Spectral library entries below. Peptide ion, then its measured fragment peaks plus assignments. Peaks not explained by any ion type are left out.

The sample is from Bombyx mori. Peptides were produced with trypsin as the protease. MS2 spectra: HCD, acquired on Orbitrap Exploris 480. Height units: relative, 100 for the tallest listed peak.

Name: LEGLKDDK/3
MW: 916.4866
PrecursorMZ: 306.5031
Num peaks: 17
101.108 5 imm(K)
102.055 17 imm(E)
129.103 100 y1-H2O
130.087 30 y1-NH3
147.113 38 y1
215.140 19 a2
243.135 6 b2
244.131 6 y2-H2O
262.141 34 y2
338.186 14 y6²⁺
359.156 8 y3-H2O
377.167 19 y3
393.705 18 y7-H2O²⁺
414.234 6 int GLKD
487.253 5 y4-H2O
505.263 16 y4
675.371 5 y6
Confidence in the match: very high, 99%

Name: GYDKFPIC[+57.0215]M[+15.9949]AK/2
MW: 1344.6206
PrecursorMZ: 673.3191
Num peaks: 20
147.113 52 y1
193.098 61 a2
200.140 10 y2-H2O
218.150 58 y2
221.093 22 b2
336.118 9 b3
371.176 10 int PIC[+57.0215]
391.201 12 int DKF
461.218 19 y4-CH4SO
464.218 8 b4
525.217 20 y4
583.291 14 a5
593.274 19 b5-H2O
611.284 40 b5
641.321 16 parent-CH4SO²⁺
671.357 93 y6-CH4SO
735.354 100 y6
818.426 44 y7-CH4SO
882.423 37 y7
1061.547 9 y9-CH4SO
Confidence in the match: very high, 99%